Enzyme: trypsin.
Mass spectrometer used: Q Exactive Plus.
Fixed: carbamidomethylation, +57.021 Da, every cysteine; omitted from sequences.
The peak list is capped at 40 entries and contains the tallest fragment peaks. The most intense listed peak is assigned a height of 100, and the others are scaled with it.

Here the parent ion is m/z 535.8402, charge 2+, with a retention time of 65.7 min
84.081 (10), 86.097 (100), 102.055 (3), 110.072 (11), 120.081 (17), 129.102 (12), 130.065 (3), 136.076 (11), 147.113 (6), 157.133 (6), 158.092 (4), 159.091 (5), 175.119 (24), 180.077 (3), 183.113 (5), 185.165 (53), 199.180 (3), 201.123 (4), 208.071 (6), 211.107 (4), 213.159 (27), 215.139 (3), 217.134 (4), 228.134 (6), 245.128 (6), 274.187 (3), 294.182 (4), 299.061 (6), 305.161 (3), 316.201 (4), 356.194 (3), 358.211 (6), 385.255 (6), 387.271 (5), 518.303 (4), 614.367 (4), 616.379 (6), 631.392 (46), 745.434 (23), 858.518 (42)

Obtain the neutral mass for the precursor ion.
Take the m/z, subtract 1.00728, multiply what remains by 2, and you get 1069.666 Da.

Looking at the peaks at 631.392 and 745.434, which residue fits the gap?
The residue mass of asparagine (N) is 114.043, which matches the gap of 114.042.

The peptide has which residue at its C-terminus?
It is arginine (R).

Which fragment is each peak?
175.119  y1
274.187  y2
387.271  y3
631.392  y5
316.201  y5++
745.434  y6
858.518  y7
213.159  b2
158.092  y1-NH3
614.367  y5-NH3
185.165  a2
217.134  int. PF-CO
228.134  int. LN
245.128  int. PF
358.211  int. PFL
86.097  L/I immonium
120.081  F immonium

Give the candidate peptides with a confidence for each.
VILNPFLVR (firm)

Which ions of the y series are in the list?
y1, y2, y3, y5, y6 and y7.

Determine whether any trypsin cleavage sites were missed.
Zero missed sites.

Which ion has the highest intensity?
Peak at m/z 86.097, assigned L/I immonium: the immonium ion of leucine or isoleucine.

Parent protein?
Zonadhesin (ZAN, A0AC11E957), residues 2247 to 2255; number of other genes with the same peptide: 1.